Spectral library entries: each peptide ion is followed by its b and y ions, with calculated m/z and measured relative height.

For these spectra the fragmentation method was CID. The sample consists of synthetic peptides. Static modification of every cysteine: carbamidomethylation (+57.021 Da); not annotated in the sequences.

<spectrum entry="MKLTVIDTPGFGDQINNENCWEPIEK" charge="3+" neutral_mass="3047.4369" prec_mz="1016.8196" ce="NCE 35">
<peak_mz>389.239 474.274 486.292 538.247 573.343 602.326 602.769 615.335 659.790 686.427 688.350 716.812 752.379 773.354 801.414 808.921 837.383 865.943 894.896 902.502 922.964 923.407 961.445 987.485 996.941 999.554 1025.452 1044.507 1056.576 1073.979 1075.488 1124.502 1182.016 1203.644 1204.530 1217.562 1238.558 1260.666 1282.083 1288.092 1318.573 1330.610 1375.693 1387.152 1395.158 1432.616 1451.673 1503.751 1545.700 1616.835 1673.759 1730.878 1845.807</peak_mz>
<height>20 40 679 20 100 30 10 160 10 190 40 80 30 40 410 110 50 50 20 340 130 70 150 190 120 140 10 90 40 999 619 460 70 130 230 150 270 40 649 30 150 20 80 50 30 280 130 70 50 70 10 20 30</height>
<label>"y3" "b4" "y4" "y8(2+)" "b5" "b11(2+)" "y9(2+)" "y5" "y10(2+)" "b6" "b13(2+)" "y11(2+)" "b14(2+)" "y12(2+)" "y6" "b15(2+)" "y13(2+)" "b16(2+)" "y14(2+)" "b8" "b17(2+)" "y15(2+)" "y7" "b18(2+)" "y16(2+)" "b9" "y17(2+)" "b19(2+)" "b10" "y18(2+)" "y8" "y19(2+)" "y20(2+)" "b11" "y9" "b21(2+)" "y21(2+)" "b12" "b22(2+)" "y22(2+)" "y10" "b23(2+)" "b13" "b24(2+)" "y24(2+)" "y11" "b25(2+)" "b14" "y12" "b15" "y13" "b16" "y15"</label>
</spectrum>

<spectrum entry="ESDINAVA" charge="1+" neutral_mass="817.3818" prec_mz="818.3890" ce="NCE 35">
<peak_mz>374.203 445.193 559.236 602.314 630.273 729.341</peak_mz>
<height>20 10 40 20 300 999</height>
<label>"y4" "b4" "b5" "y6" "b6" "b7"</label>
</spectrum>

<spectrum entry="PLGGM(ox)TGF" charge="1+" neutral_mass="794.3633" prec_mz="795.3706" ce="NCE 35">
<peak_mz>268.166 324.155 325.187 471.191 472.222 528.212 573.270 585.234 630.292 698.318</peak_mz>
<height>42 146 187 166 916 125 250 728 999 500</height>
<label>"b3" "y3" "b4" "y4" "b5" "y5" "b6" "y6" "b7" "y7"</label>
</spectrum>

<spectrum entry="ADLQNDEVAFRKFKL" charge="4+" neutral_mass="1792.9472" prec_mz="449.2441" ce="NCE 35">
<peak_mz>187.071 300.155 336.883 379.897 418.240 419.769 428.214 455.287 456.254 498.940 504.821 536.635 542.257 554.958 569.343 574.977 626.856 657.284 683.878 747.907 786.326</peak_mz>
<height>60 30 30 20 30 20 30 70 70 160 150 999 10 20 140 200 50 20 70 30 20</height>
<label>"b2" "b3" "y8(3+)" "y9(3+)" "y10(3+)" "y6(2+)" "b4" "y7(2+)" "y11(3+)" "y12(3+)" "y8(2+)" "y13(3+)" "b5" "b14(3+)" "y9(2+)" "y14(3+)" "y10(2+)" "b6" "y11(2+)" "y12(2+)" "b7"</label>
</spectrum>

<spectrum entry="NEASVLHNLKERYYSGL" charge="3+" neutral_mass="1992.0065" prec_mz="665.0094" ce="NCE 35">
<peak_mz>244.093 315.130 602.282 621.828 690.357 746.899 758.383 796.433 839.949 859.436 875.468 887.426 902.952 931.463 939.989</peak_mz>
<height>50 30 10 50 90 170 10 120 470 30 999 30 40 40 50</height>
<label>"b2" "b3" "y5" "y10(2+)" "y11(2+)" "y12(2+)" "y6" "y13(2+)" "y14(2+)" "b14(2+)" "y15(2+)" "y7" "b15(2+)" "b16(2+)" "y16(2+)"</label>
</spectrum>

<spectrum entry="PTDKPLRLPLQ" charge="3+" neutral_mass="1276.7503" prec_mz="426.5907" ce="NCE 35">
<peak_mz>147.076 199.108 314.135 357.213 370.245 404.737 418.771 442.230 461.279 482.819 509.806 540.332 566.348 590.856 836.535</peak_mz>
<height>90 10 20 10 10 60 50 20 40 30 70 60 999 130 10</height>
<label>"y1" "b2" "b3" "y3" "y6(2+)" "b7(2+)" "y7(2+)" "b4" "b8(2+)" "y8(2+)" "b9(2+)" "y9(2+)" "b10(2+)" "y10(2+)" "y7"</label>
</spectrum>

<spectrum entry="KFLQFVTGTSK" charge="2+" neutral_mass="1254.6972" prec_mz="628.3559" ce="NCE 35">
<peak_mz>234.145 276.171 335.193 370.203 382.229 389.255 392.214 490.774 493.262 511.787 517.313 555.303 564.308 592.330 664.382 739.398 763.450 864.498 867.457 921.519 980.541 1022.567 1109.599 1127.609</peak_mz>
<height>80 120 60 20 10 140 150 20 440 140 50 50 50 410 70 639 180 100 500 60 949 100 150 999</height>
<label>"y2" "b2" "y3" "y7(2+)" "b6(2+)" "b3" "y4" "y9(2+)" "y5" "b9(2+)" "b4" "b10(2+)" "y10(2+)" "y6" "b5" "y7" "b6" "b7" "y8" "b8" "y9" "b9" "b10" "y10"</label>
</spectrum>

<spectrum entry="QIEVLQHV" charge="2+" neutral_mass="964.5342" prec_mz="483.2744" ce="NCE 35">
<peak_mz>242.150 248.648 255.145 298.182 362.703 371.193 383.204 419.245 424.735 470.261 496.288 583.345 595.356 711.404 724.399 848.462</peak_mz>
<height>60 20 140 10 50 20 240 30 350 30 999 20 190 20 220 50</height>
<label>"b2" "y4(2+)" "y2" "y5(2+)" "y6(2+)" "b3" "y3" "y7(2+)" "b7(2+)" "b4" "y4" "b5" "y5" "b6" "y6" "b7"</label>
</spectrum>

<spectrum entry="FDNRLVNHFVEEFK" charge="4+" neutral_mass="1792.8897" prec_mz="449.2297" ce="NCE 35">
<peak_mz>263.103 267.127 276.637 294.181 323.669 332.839 381.861 399.705 414.884 421.224 423.224 430.225 457.898 468.235 498.754 500.913 511.272 525.256 549.614 552.266 572.288 574.790 621.823 631.332 646.331 651.335 686.344 750.865 798.403</peak_mz>
<height>50 20 20 150 20 30 80 40 20 30 20 120 20 20 250 70 629 60 999 90 100 50 70 20 20 110 160 60 30</height>
<label>"b2" "b4(2+)" "y4(2+)" "y2" "b5(2+)" "b8(3+)" "b9(3+)" "y6(2+)" "b10(3+)" "y10(3+)" "y3" "b7(2+)" "b11(3+)" "y7(2+)" "b8(2+)" "b12(3+)" "y12(3+)" "y8(2+)" "y13(3+)" "y4" "b9(2+)" "y9(2+)" "b10(2+)" "y10(2+)" "b5" "y5" "b11(2+)" "b12(2+)" "y6"</label>
</spectrum>